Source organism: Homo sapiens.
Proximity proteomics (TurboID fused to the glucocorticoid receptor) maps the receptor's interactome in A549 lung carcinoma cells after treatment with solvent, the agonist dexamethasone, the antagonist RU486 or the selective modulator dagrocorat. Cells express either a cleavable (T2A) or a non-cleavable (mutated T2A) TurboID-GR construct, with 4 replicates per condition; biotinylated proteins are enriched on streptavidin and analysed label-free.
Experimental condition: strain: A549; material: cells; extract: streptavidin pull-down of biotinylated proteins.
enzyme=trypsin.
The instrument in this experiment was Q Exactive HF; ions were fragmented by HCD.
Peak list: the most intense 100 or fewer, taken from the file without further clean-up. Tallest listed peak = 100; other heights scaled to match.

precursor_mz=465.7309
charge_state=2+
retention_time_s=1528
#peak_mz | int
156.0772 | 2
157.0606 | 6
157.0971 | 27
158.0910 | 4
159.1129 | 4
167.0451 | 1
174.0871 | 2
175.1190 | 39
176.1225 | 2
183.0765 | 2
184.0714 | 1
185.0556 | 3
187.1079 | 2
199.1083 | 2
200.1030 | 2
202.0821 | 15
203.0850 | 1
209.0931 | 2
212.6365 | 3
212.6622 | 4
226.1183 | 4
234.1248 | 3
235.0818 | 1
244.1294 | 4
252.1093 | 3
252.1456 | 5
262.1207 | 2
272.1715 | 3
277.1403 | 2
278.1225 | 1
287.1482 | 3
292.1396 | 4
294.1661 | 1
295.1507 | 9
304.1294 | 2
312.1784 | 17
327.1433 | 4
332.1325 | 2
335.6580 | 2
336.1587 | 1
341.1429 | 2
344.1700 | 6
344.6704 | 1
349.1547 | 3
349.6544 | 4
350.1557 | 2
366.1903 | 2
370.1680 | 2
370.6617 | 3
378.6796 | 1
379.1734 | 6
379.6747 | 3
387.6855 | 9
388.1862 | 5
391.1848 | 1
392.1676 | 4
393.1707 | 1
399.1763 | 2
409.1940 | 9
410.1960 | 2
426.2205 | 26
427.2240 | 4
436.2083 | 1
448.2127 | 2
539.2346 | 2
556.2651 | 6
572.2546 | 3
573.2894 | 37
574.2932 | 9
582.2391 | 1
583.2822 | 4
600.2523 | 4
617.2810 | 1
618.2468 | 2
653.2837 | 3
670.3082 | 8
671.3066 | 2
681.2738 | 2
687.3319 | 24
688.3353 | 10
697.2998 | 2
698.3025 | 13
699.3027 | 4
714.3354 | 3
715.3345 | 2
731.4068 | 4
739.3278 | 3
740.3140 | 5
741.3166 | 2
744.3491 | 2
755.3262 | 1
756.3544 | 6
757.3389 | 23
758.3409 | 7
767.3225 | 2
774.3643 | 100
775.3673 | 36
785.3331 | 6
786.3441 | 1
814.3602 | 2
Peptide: GVSNFNHR (99%)
Mods: none; Precursor error: +0.5 ppm; Bond coverage: 6 of 7; From protein: Aldo-keto reductase family 1 member C2 (AKR1C2, P52895); Species: Homo sapiens; Stretches of unproven order: G1-V2
Peak annotations: {"157.0971": "b2", "158.0910": "y1-NH3", "159.1129": "int. VS-CO", "174.0871": "int. SN-CO", "175.1190": "y1", "176.1225": "y1 M+1", "184.0714": "int. SN-H2O", "187.1079": "int. VS", "202.0821": "int. SN", "203.0850": "int. SN M+1", "226.1183": "b3-H2O", "234.1248": "int. NF-CO", "244.1294": "b3", "252.1093": "int. NH", "262.1207": "int. NF", "287.1482": "y4^2+", "294.1661": "y2-H2O", "295.1507": "y2-NH3", "312.1784": "y2", "335.6580": "y5-NH3^2+", "336.1587": "y5-NH3^2+ M+1", "341.1429": "b4-NH3", "344.1700": "y5^2+", "344.6704": "y5^2+ M+1", "379.1734": "y6-NH3^2+", "379.6747": "y6-NH3^2+ M+1", "387.6855": "y6^2+", "388.1862": "y6^2+ M+1", "399.1763": "int. FNH", "409.1940": "y3-NH3", "410.1960": "y3-NH3 M+1", "426.2205": "y3", "427.2240": "y3 M+1", "556.2651": "y4-NH3", "573.2894": "y4", "574.2932": "y4 M+1", "670.3082": "y5-NH3", "671.3066": "y5-NH3 M+1", "687.3319": "y5", "688.3353": "y5 M+1", "757.3389": "y6-NH3", "758.3409": "y6-NH3 M+1", "774.3643": "y6", "775.3673": "y6 M+1"}